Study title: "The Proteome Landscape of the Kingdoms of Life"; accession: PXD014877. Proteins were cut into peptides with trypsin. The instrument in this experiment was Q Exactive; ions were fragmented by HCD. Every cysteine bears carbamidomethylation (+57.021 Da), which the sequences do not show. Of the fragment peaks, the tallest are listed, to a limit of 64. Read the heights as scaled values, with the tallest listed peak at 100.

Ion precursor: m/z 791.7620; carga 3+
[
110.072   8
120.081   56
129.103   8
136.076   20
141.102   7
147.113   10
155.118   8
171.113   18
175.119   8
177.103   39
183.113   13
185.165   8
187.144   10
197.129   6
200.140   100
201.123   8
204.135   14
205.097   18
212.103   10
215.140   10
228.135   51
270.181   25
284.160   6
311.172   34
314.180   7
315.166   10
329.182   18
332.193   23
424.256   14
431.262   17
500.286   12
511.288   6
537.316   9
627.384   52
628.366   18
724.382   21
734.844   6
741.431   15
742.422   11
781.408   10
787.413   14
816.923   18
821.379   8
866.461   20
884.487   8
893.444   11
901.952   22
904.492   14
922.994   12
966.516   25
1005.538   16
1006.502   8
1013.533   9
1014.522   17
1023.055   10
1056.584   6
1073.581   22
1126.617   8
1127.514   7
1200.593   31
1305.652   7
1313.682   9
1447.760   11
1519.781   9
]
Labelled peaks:
* 147.113 = y1 +K
* 204.135 = y2 +G
* 332.193 = y3 +Q
* 431.262 = y4 +V
* 627.384 = y6 +PV
* 884.487 = y9 +AAD
* 1013.533 = y10 +E
* 1126.617 = y11 +L
* 1447.760 = y14 +PSH
* 724.382 = y14^2
* 781.408 = y15^2 +N
* 816.923 = y16^2 +A
* 866.461 = y17^2 +V
* 922.994 = y18^2 +L
* 966.516 = y19^2 +S
* 1023.055 = y20^2 +L
* 1073.581 = y21^2 +T
* 228.135 = b2 +NI
* 329.182 = b3 +T
* 129.103 = y1-18
* 315.166 = y3-17
* 311.172 = b3-18
* 424.256 = b4-18
* 511.288 = b5-18
* 200.140 = a2
* 171.113 = int(VA)
* 183.113 = int(LS-18)
* 187.144 = int(IT-28)
* 197.129 = int(PV)
* 201.123 = int(LS)
* 212.103 = int(NP)
* 215.140 = int(IT)
* 110.072 = H immonium
Interpretation: NITLSLVANPSHLEAADPVVQGK - very high, 99%
Modifications: none
Monoisotopic mass: 2372.2700 Da
Mass error: -2.4 ppm
Share of listed intensity explained: 58%
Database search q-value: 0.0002
Source protein: 2-oxoglutarate dehydrogenase complex component E1 (OGDH, A0A8V0Z707)
Position in protein: 379-401
Protein's organism: Gallus gallus
Observed mass: 2372.264 Da
Residues the ladder does not order: N1-I2, P10-H12, A15-D17, P18-V19